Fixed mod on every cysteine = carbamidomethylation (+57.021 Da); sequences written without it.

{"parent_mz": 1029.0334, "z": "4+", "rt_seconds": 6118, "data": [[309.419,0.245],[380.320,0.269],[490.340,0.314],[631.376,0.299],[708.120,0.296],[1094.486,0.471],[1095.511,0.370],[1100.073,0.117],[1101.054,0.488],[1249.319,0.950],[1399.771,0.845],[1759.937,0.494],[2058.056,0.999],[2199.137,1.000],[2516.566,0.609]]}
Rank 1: GNVVNLSLGFSHPVDHQLPAGITAECPTQTEIVLKGADK
Assignment confidence: 0.60
Peak labels:
631.38,y6
1100.07,y21 2+
1399.77,y13
2199.14,y21

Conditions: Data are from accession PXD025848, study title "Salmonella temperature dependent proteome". The biological source of the sample is Salmonella enterica subsp. enterica serovar Typhimurium str. 14028S. Sample conditions: strain: 14028s (NCTC 12023); genotype: wild type; material: whole cell lysate; treatment: growth temperature 20 °C; medium: LB medium. Enzymatic digestion was performed using trypsin. The experiment used Q Exactive as its mass spectrometer.